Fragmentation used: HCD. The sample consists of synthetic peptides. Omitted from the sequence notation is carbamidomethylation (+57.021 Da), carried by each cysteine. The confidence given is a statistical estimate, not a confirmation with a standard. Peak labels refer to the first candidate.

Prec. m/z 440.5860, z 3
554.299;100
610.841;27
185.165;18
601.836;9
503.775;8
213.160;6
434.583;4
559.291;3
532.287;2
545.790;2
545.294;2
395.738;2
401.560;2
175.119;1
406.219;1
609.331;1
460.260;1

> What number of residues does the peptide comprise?
The peptide is 11 residues long.

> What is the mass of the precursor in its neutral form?
Result 1318.736 Da; calc: (m/z − 1.00728) × 3.

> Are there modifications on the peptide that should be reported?
Negative.

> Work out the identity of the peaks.
y1 at 175.119; a2 at 185.165; b2 at 213.160; y6 2+ at 395.738; precursor-H2O 3+ at 434.583; y7 2+ at 460.260; y8 2+ at 503.775; y9-H2O 2+ at 545.294; y9-NH3 2+ at 545.790; y9 2+ at 554.299; y10-H2O 2+ at 601.836; y10 2+ at 610.841

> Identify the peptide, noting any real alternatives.
VLTSERLFAQR (0.99)

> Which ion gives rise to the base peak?
That's y9 2+ at m/z 554.299, in other words the last 9 residues (TSERLFAQR), charge 2+.

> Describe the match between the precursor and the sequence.
By calculation the m/z is 440.5859, which means an error of +0.3 ppm.